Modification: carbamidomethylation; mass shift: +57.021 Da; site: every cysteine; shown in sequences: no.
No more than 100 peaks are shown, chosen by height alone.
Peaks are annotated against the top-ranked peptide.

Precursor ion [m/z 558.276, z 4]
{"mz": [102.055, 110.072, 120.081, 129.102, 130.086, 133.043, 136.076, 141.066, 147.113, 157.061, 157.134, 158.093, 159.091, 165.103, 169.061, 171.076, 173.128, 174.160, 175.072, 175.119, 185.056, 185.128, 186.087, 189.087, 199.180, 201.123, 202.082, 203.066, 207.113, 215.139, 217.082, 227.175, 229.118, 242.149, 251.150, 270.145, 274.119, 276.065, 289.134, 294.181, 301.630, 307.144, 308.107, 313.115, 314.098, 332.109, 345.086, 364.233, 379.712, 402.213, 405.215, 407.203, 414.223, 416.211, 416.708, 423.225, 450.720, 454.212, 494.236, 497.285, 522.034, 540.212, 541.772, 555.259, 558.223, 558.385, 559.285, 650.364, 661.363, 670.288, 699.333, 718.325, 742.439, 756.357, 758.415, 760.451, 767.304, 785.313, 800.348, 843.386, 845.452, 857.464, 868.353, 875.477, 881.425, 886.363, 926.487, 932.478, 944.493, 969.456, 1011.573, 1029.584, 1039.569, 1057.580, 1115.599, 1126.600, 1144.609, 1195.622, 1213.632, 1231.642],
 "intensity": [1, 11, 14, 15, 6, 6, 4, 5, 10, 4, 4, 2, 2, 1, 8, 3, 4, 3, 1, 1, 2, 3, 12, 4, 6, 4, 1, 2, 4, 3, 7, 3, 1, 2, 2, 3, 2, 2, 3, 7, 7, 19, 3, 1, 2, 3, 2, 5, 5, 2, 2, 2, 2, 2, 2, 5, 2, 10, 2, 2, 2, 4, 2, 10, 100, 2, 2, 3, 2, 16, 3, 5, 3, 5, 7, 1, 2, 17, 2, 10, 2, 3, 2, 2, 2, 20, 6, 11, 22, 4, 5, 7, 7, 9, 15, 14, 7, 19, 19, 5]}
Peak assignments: 147.113 y1 | 307.144 y2 | 454.212 y3 | 555.259 y4 | 670.288 y5 | 785.313 y6 | 886.363 y7 | 227.175 b2 | 364.233 b3 | 742.439 b6 | 857.464 b7 | 944.493 b8 | 1057.580 b9 | 1144.609 b10 | 1231.642 b11 | 129.102 y1-H2O | 130.086 y1-NH3 | 289.134 y2-H2O | 767.304 y6-H2O | 868.353 y7-H2O | 926.487 b8-H2O | 1039.569 b9-H2O | 1126.600 b10-H2O | 1213.632 b11-H2O | 199.180 a2 | 1029.584 a9 | 157.061 internal SS-H2O | 173.128 internal SI-CO | 175.072 internal SS | 185.056 internal N[+0.9840]S-H2O | 189.087 internal TD-CO | 201.123 internal SI | 203.066 internal N[+0.9840]S | 215.139 internal IT | 217.082 internal TD | 242.149 internal LQ | 251.150 internal LH | 308.107 internal FC | 314.098 internal TDD-H2O | 332.109 internal TDD | 494.236 internal LQHN[+0.9840] | 110.072 imm. H | 120.081 imm. F | 133.043 imm. C(cam)
Peptide matches:
1. ILHLQHN[+0.9840]SISSITDDTFCK (0.95)
Mods: deamidation on N7
Chemical formula: C96H152N26O33S
Share of listed intensity explained: 51%
Cleavages seen: 15 of 18
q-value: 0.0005
Protein match: Mimecan (ogn.S, Q66KZ5)
Organism: Xenopus laevis
Precursor neutral mass: 2229.075 Da
Residues whose order the peaks leave open: L4-H6

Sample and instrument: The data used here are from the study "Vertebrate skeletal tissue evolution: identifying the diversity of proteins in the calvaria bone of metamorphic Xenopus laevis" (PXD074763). The specimen is from Xenopus laevis. Conditions of this sample: material: calvaria bone (frontoparietal); time: stage NF60 (metamorphic tadpole). Proteins were digested with trypsin. Instrument of acquisition: Q Exactive HF-X. The peak lists were processed by MaxQuant, which moves fragments of known charge to their 1+ m/z.